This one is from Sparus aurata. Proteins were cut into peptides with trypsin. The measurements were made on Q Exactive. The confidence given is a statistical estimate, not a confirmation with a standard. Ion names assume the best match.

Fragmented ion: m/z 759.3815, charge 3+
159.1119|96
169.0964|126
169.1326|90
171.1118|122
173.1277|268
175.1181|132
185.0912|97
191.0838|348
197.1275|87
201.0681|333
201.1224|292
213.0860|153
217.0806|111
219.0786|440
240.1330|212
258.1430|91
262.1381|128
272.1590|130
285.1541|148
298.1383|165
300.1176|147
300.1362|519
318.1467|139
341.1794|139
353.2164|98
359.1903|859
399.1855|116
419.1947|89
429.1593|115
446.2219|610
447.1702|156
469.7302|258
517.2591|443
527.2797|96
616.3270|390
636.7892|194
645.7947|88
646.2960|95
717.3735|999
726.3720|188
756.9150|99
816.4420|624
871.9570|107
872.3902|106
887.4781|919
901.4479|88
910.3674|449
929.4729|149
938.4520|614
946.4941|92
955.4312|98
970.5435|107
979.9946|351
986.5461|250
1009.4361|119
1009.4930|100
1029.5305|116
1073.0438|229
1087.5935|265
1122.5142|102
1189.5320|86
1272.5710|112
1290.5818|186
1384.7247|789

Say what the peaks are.
262.1381 = y2 +DK, 359.1903 = y3 +P, 446.2219 = y4 +S, 517.2591 = y5 +A, 616.3270 = y6 +V, 717.3735 = y7 +T, 816.4420 = y8 +V, 887.4781 = y9 +A, 986.5461 = y10 +V, 1087.5935 = y11 +T, 1384.7247 = y14 +PAE, 756.9150 = y15 2+ +K, 871.9570 = y17 2+ +TE, 929.4729 = y18 2+ +D, 979.9946 = y19 2+ +T, 1029.5305 = y20 2+ +V, 1073.0438 = y21 2+ +S, 219.0786 = b2 +MS, 318.1467 = b3 +V, 419.1947 = b4 +T, 1189.5320 = b11, 1290.5818 = b12 +T, 645.7947 = b12 2+, 341.1794 = y3-H2O, 201.0681 = b2-H2O, 300.1362 = b3-H2O, 1272.5710 = b12-H2O, 636.7892 = b12-H2O 2+, 191.0838 = a2, 169.0964 = int PA, 171.1118 = int VA, 173.1277 = int VT-CO, 185.0912 = int SP, 201.1224 = int VT, 213.0860 = int PD, 217.0806 = int TD, 240.1330 = int EK-H2O, 258.1430 = int EK, 272.1590 = int TVA, 298.1383 = int PAE, 300.1176 = int SPD, 399.1855 = int PAET, 447.1702 = int TDTE, 646.2960 = b12 2+ M+1

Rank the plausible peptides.
MSVTDTEKPAETVAVTVASPDK [confident]

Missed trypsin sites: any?
None were missed.

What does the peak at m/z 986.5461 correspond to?
Peak at m/z 986.5461, assigned y10: the last 10 residues (VAVTVASPDK), charge 1+.

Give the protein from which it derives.
2',3'-cyclic-nucleotide 3'-phosphodiesterase (cnp, A0A671XM69), residues 214 to 235.

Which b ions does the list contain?
b2, b3, b4, b11 and b12.